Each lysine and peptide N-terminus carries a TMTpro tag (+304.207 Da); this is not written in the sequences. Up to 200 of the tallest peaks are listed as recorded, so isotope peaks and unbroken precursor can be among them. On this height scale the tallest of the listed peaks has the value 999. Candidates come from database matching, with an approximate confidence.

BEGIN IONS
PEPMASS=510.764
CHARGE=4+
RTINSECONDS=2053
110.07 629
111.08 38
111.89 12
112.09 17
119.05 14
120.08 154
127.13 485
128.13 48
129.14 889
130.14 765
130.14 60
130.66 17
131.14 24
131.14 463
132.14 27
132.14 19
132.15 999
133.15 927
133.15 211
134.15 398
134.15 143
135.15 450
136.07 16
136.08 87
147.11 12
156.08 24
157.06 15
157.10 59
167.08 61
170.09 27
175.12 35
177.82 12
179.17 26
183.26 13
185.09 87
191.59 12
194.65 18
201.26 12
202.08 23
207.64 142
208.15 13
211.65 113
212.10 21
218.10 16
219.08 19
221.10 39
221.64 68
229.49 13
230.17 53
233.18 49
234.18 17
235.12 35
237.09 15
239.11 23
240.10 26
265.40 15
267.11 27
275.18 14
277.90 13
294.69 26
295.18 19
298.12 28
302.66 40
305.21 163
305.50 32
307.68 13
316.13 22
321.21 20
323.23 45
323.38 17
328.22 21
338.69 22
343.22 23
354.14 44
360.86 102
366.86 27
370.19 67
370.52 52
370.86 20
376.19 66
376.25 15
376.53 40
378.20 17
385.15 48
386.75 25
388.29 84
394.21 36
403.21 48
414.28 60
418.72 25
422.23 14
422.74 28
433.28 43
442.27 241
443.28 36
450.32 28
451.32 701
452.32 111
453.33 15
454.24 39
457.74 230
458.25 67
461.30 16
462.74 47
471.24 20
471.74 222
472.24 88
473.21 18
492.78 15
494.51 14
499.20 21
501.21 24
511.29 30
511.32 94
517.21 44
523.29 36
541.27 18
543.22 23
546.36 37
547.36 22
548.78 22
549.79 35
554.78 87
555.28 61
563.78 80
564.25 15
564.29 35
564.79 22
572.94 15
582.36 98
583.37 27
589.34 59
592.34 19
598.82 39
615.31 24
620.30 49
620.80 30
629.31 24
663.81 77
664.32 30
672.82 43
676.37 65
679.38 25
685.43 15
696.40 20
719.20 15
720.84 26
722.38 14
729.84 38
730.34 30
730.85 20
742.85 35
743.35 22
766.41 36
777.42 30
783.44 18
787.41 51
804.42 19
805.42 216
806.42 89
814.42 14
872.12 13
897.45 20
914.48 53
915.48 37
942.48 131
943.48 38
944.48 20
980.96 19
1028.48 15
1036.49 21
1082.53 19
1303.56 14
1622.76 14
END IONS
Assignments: 451.32 is y1 | 582.36 is y2 | 696.40 is y3 | 783.44 is y4 | 914.48 is y5 | 457.74 is y5^2 | 549.79 is y7^2 | 442.27 is b1 | 221.64 is b1^2 | 589.34 is b2 | 295.18 is b2^2 | 676.37 is b3 | 338.69 is b3^2 | 805.42 is b4 | 403.21 is b4^2 | 942.48 is b5 | 471.74 is b5^2 | 563.78 is b7^2 | 376.19 is b7^3 | 629.31 is b8^2 | 672.82 is b9^2 | 729.84 is b10^2 | 679.38 is y3-17 | 766.41 is y4-17 | 897.45 is y5-17 | 541.27 is y7-17^2 | 787.41 is b4-18 | 394.21 is b4-18^2 | 462.74 is b5-18^2 | 554.78 is b7-18^2 | 620.30 is b8-18^2 | 663.81 is b9-18^2 | 720.84 is b10-18^2 | 414.28 is a1 | 777.42 is a4 | 157.10 is PS-28 internal | 167.08 is PS-18 internal | 185.09 is PS internal | 202.08 is SN internal | 219.08 is SM internal | 235.12 is HP internal | 239.11 is EH-28 internal | 267.11 is EH internal | 298.12 is PSM-18 internal | 316.13 is PSM internal | 354.14 is SEH internal | 501.21 is FSEH internal | 517.21 is PSMSN internal | 110.07 is Imm-H | 120.08 is Imm-F | 305.21 is cleaved tag | 127.13 is reporter | 128.13 is reporter | 129.14 is reporter | 130.14 is reporter | 130.14 is reporter | 131.14 is reporter | 131.14 is reporter | 132.14 is reporter | 132.14 is reporter | 132.15 is reporter | 133.15 is reporter | 133.15 is reporter | 134.15 is reporter | 134.15 is reporter | 135.15 is reporter | 111.08 is Imm-H M+1 | 376.53 is b7^3 M+1 | 443.28 is b1 M+1 | 452.32 is y1 M+1 | 453.33 is y1 M+2 | 458.25 is y5^2 M+1 | 472.24 is b5^2 M+1 | 555.28 is b7-18^2 M+1 | 564.29 is b7^2 M+1 | 564.79 is b7^2 M+2 | 583.37 is y2 M+1 | 620.80 is b8-18^2 M+1 | 664.32 is b9-18^2 M+1 | 730.34 is b10^2 M+1 | 730.85 is b10^2 M+2 | 806.42 is b4 M+1 | 915.48 is y5 M+1 | 943.48 is b5 M+1 | 944.48 is b5 M+2
Proposed sequence: HFSEHPSMSNMK
Probability correct: 0.99
Modified residues: only the fixed ones
Calculated mass: 2039.0214 Da
Share of listed intensity explained: 82%
Cleavages seen: 10 of 11
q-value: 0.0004
Protein: 17S U2 SnRNP complex component HTATSF1 (Htatsf1, Q8BGC0)
Protein positions: 402-413
Taxon: Mus musculus

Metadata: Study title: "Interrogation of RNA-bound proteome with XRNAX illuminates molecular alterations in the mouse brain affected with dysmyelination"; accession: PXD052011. The sample originates from Mus musculus. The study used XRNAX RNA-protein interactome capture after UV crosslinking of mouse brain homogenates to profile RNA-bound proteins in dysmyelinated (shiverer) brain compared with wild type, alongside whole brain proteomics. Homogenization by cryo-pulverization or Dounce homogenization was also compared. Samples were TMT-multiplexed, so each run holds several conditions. Conditions of this sample: material: whole brain. The digestion used trypsin. Instrument = Q Exactive HF-X; fragmentation = HCD.